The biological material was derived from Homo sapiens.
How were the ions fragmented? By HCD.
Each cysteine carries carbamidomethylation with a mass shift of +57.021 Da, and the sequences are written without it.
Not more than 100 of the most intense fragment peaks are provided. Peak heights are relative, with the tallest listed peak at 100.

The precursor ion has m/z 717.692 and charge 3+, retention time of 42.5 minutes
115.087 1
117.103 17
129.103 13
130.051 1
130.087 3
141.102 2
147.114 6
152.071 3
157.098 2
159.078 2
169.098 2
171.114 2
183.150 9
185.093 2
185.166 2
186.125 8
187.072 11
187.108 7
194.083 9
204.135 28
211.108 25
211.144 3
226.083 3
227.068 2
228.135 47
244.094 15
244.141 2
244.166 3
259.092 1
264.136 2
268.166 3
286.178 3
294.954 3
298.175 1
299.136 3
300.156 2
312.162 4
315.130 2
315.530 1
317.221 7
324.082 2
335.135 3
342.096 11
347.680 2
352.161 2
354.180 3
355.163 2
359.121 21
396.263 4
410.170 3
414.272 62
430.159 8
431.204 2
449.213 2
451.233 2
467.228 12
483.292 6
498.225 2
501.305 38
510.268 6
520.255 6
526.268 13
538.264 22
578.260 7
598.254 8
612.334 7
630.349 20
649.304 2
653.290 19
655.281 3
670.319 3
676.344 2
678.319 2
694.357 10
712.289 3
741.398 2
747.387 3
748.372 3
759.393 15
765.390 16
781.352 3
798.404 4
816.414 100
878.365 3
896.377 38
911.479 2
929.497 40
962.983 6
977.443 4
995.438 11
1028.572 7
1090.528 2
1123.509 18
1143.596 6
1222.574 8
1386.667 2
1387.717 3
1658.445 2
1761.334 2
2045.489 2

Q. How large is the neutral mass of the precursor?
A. (m/z − 1.00728) × 3 = 2150.054 Da.

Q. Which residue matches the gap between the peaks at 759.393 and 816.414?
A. Spacing 57.021 -> glycine (G), residue mass 57.021.

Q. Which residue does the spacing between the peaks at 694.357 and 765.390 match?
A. With a residue mass of 71.037, alanine (A) matches the gap of 71.033.

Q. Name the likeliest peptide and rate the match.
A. VQPSGGPAADQDVLGEESPLGK
Probability correct: 0.99

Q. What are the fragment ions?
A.
y1-H2O 129.10
y1-NH3 130.09
int. PA-CO 141.10
y1 147.11
int. PS-CO 157.10
int. AD-CO 159.08
int. PA 169.10
int. LG 171.11
int. PL-CO 183.15
int. PS 185.09
y2-H2O 186.13
int. AD 187.07
y2-NH3 187.11
y2 204.14
b2-NH3 211.11
int. PL 211.14
b2 228.14
int. DQ 244.09
int. EE 259.09
int. PLG 268.17
int. SPL 298.18
int. PSGG 299.14
int. LGE 300.16
int. ADQ 315.13
y3 317.22
int. PAAD 355.16
int. DQD 359.12
y4-H2O 396.26
y4 414.27
int. ADQD 430.16
b5-H2O 451.23
int. PSGGPA 467.23
y5-H2O 483.29
y5 501.31
b6 526.27
int. PAADQD 598.25
y6-H2O 612.33
y6 630.35
b8-H2O 676.34
b8 694.36
b9-H2O 747.39
b9-NH3 748.37
y7 759.39
b9 765.39
y8-H2O 798.40
y8 816.41
y9-H2O 911.48
y9 929.50
y10 1028.57
b12 1123.51
y11 1143.60
b13 1222.57
y13 1386.67

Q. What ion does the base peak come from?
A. m/z 816.414 is identified as y8, representing the last 8 residues (GEESPLGK), charge 1+.